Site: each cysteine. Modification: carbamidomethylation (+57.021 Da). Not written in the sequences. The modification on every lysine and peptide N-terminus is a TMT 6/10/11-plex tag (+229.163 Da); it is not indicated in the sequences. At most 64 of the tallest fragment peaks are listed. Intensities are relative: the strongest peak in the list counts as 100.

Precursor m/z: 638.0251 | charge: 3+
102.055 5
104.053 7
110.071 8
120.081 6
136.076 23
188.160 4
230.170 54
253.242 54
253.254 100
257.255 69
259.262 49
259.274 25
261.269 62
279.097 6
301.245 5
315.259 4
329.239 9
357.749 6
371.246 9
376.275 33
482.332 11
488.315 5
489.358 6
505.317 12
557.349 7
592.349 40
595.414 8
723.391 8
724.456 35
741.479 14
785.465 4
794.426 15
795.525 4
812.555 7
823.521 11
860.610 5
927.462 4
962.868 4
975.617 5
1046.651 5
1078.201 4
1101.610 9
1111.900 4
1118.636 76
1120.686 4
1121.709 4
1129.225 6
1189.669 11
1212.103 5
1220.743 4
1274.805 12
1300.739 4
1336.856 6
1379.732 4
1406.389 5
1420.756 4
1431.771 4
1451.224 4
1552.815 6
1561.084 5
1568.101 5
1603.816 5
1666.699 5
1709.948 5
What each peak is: 376.275 y1 +K | 505.317 y2 +E | 592.349 y3 +S | 723.391 y4 +M | 794.426 y5 +A | 741.479 b4 | 371.246 b4++ | 1118.636 b7 +VYD | 1189.669 b8 +A | 482.332 b2-NH3 | 595.414 b3-NH3 | 724.456 b4-NH3 | 823.521 b5-NH3 | 1101.610 b7-NH3 | 315.259 a1 | 102.055 E immonium | 104.053 M immonium | 136.076 Y immonium | 230.170 whole tag
Suggested sequence: LRIEVYDAMSEK
Match confidence: very strong
Not ruled out: nothing close
Mods: only the fixed ones
Formula: C79[13C]8H144N18[15N]2O25S
Bond coverage: 6 of 11
Order not shown by the fragments: L1-E4, V5-D7

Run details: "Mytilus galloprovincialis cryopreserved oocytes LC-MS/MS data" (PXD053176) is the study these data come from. Sample: Mytilus galloprovincialis. Sample details: material: oocytes; multiplexed conditions: seawater control, DMSO 1.5 M, ethylene glycol 1.5 M, each cryoprotectant with flash freezing or monitored slow freezing; fraction: 4. The sample was digested using trypsin. Measured on LTQ Orbitrap Elite.